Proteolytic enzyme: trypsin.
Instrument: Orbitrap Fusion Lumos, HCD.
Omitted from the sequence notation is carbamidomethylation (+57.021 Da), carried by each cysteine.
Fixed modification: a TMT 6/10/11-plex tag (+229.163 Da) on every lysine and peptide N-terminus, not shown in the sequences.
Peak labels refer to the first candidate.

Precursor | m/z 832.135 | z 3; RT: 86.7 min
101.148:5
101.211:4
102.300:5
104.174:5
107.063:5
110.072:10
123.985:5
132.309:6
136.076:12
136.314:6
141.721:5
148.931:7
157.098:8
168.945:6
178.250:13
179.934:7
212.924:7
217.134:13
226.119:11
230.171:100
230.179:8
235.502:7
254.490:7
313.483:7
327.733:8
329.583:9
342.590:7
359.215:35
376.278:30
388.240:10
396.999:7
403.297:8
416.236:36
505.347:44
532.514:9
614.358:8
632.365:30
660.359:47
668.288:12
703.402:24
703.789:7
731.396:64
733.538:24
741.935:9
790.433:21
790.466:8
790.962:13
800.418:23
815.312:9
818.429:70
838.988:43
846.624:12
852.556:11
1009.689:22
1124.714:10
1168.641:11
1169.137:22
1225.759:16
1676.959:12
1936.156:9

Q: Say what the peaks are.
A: 136.08 (Imm-Y), 226.12 (internal PQ), 230.17 (whole tag), 359.22 (b1), 376.28 (y1), 388.24 (a2), 416.24 (b2), 505.35 (y4++), 632.37 (a4), 660.36 (b4), 668.29 (internal PPQETD), 703.40 (a5), 731.40 (b5), 733.54 (y2), 741.94 (y8++), 790.43 (a6), 790.47 (y9++), 790.96 (y9++ M+1), 800.42 (b6-H2O), 818.43 (b6), 838.99 (y10++), 846.62 (y3), 1009.69 (y4), 1124.71 (y5), 1225.76 (y6), 1676.96 (y10)

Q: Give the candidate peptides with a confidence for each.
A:
1. EGPFASPPQETDYLKK [99%]

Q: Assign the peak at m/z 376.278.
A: The peak at m/z 376.278 belongs to y1, i.e. the last residue (K), charge 1+.

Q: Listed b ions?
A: b1, b2, b4, b5 and b6.

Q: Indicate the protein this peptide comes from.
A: Prokaryotic membrane lipoprotein lipid attachment site profile (Dhaf_1643, B8FPG4), residues 255 to 270.